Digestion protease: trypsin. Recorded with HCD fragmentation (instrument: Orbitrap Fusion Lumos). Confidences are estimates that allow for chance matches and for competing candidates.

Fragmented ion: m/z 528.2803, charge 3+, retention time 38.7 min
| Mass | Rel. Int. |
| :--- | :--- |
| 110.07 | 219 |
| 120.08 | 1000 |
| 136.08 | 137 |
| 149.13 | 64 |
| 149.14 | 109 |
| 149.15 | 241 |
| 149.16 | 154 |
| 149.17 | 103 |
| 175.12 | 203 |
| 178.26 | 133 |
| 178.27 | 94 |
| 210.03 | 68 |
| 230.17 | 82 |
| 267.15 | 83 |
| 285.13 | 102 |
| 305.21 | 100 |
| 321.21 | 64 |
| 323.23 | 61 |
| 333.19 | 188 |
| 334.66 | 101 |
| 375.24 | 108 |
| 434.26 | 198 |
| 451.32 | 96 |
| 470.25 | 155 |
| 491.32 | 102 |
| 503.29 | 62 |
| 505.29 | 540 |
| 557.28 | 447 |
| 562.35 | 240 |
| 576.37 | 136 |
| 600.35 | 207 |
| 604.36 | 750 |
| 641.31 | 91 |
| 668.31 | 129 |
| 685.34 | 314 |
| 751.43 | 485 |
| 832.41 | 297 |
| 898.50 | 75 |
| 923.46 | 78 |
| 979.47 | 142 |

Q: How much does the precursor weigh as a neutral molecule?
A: 1581.819 Da, i.e. (m/z − 1.00728) × 3.

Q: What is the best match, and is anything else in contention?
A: (tmtpro)-EAVFFQSHSAR - 99%

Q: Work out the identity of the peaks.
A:
| m/z | ion |
|---|---|
| 110.07 | Imm-H |
| 120.08 | Imm-F |
| 175.12 | y1 |
| 305.21 | cleaved tag |
| 333.19 | y3 |
| 334.66 | y6-NH3++ |
| 434.26 | b1 |
| 470.25 | y4 |
| 505.29 | b2 |
| 557.28 | y5 |
| 576.37 | a3 |
| 604.36 | b3 |
| 668.31 | y6-NH3 |
| 685.34 | y6 |
| 751.43 | b4 |
| 832.41 | y7 |
| 898.50 | b5 |
| 979.47 | y8 |

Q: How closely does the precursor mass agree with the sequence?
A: The expected m/z is 528.2814, making the error -2.1 ppm.

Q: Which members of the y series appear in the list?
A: y1, y3, y4, y5, y6, y7 and y8.

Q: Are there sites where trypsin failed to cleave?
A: It has none.